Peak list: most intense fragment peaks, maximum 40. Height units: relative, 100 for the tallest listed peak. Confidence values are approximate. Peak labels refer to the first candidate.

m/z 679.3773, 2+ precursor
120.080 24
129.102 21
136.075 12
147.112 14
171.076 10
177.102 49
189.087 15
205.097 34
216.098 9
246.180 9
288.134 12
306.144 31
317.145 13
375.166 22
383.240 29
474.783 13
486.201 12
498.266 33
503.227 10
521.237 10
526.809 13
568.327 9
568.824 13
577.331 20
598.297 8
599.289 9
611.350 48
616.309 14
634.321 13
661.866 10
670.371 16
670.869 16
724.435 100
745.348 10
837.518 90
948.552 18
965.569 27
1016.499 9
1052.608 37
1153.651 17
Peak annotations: y1 +K 147.11, y2 +V 246.18, y3 +H 383.24, y4 +D 498.27, y5 +I 611.35, y6 +I 724.44, y7 +I 837.52, y8 +Q 965.57, y9 +S 1052.61, y9++ 526.81, y10 +T 1153.65, y10++ 577.33, b2 +GF 205.10, b3 +T 306.14, b5 +SQ 521.24, b6 +I 634.32, y1-H2O 129.10, y8-NH3 948.55, y8-NH3++ 474.78, y10-H2O++ 568.33, y10-NH3++ 568.82, b3-H2O 288.13, b4-H2O 375.17, b5-H2O 503.23, b6-H2O 616.31, a2 177.10, prec-H2O++ 670.37, prec-NH3++ 670.87, int TS-H2O 171.08, int TS 189.09, int SQ 216.10, int TSQ 317.15, imm F 120.08
Rank 1: GFTSQIIIDHVK
Reliability: 99%
Mods: none | Chemical formula: C62H100N16O18 | Calculated monoisotopic mass: 1356.7402 Da | Explained intensity: 92% | Backbone bonds with an ion: 10 of 11 | Observed mass: 1356.740 Da | Order not fixed by the main ion series: G1-F2

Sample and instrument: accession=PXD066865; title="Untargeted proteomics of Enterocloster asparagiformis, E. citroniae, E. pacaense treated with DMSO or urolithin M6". Recorded for this sample: material: cell lysate; treatment: vehicle (DMSO); time: 4 h. Digested with trypsin. The instrument in this experiment was Orbitrap Fusion.